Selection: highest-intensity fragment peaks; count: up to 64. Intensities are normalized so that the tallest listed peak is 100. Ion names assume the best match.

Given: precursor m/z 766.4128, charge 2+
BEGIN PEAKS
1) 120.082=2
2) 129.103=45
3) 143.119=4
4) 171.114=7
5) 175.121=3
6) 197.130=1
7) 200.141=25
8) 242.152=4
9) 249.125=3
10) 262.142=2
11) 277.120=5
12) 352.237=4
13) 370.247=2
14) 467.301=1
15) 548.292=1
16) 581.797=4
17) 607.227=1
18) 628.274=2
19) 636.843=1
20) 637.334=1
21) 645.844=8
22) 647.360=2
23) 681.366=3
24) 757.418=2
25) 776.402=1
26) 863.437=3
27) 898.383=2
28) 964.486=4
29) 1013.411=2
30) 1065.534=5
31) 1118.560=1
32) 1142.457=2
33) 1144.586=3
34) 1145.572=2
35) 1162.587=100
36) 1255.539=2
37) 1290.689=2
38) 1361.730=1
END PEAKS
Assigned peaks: 175.121 y1 +R, 548.292 y4 +MLE, 647.360 y5 +V, 776.402 y6 +E, 863.437 y7 +S, 964.486 y8 +T, 1065.534 y9 +T, 1162.587 y10 +P, 581.797 y10^2, 1290.689 y11 +K, 645.844 y11^2, 1361.730 y12 +A, 681.366 y12^2, 171.114 b2 +GL, 242.152 b3 +A, 370.247 b4 +K, 467.301 b5 +P, 1144.586 y10-H2O, 636.843 y11-H2O^2, 637.334 y11-NH3^2, 352.237 b4-H2O, 143.119 a2, 757.418 parent-H2O^2, 200.141 int. AK
What it could be:
#1 GLAKPTTSEVMLER: 0.99
Calculated monoisotopic mass: 1530.8076 Da | Bond coverage: 10 of 13 | Source protein: NUAK family SNF1-like kinase 1 (NUAK1, O60285) | Organism: Homo sapiens | Observed mass: 1530.811 Da

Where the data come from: Organism of origin: Homo sapiens. Protein cleavage by trypsin. Note that fragmentation was by HCD.